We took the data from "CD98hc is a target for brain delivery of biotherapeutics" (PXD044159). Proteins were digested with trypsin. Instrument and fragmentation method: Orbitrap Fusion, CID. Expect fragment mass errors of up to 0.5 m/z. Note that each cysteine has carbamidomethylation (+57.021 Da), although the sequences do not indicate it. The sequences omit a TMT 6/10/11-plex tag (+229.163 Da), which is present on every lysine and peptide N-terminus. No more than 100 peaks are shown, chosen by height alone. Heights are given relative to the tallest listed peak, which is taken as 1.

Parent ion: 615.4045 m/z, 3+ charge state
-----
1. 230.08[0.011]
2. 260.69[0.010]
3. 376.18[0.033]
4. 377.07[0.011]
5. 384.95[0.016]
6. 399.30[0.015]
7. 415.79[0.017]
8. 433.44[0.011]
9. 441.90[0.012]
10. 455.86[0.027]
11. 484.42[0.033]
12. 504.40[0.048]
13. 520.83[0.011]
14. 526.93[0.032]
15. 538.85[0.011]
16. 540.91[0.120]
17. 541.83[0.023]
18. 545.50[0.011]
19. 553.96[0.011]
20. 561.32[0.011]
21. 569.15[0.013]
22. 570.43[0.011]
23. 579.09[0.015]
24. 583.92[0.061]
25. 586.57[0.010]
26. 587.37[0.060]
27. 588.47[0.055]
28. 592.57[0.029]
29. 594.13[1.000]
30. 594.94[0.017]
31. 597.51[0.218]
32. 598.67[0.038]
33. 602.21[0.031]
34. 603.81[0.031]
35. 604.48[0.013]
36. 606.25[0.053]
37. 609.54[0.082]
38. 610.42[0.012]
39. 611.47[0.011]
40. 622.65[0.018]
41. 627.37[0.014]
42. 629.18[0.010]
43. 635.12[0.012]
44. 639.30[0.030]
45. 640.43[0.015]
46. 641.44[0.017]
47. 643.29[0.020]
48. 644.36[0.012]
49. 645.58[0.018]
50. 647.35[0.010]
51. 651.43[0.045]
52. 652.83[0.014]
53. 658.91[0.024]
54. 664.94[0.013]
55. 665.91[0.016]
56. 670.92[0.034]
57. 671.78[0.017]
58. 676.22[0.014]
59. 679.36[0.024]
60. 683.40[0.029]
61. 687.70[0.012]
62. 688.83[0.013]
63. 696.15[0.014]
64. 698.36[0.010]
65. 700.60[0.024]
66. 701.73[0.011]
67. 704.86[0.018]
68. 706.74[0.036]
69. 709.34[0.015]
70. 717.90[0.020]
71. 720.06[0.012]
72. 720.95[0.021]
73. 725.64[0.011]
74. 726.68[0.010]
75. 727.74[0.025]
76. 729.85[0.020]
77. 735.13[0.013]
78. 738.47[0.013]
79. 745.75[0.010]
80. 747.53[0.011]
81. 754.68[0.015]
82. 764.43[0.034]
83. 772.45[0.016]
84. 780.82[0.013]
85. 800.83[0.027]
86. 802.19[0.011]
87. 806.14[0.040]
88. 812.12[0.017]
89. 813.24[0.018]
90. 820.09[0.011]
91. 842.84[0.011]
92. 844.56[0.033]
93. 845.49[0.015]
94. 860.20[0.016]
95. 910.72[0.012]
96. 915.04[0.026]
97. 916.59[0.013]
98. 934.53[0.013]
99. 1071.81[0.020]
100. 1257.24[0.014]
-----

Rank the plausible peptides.
1) KPIIGILM(ox)QK (prob. 0.99)

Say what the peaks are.
376.18 y1
377.07 y1 13C
455.86 b4^2
484.42 b5^2
504.40 y2
540.91 b6^2
587.37 b1
597.51 b7^2
609.54 precursor-18^3
651.43 y3
670.92 b8^2
764.43 y4

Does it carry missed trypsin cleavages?
No, none.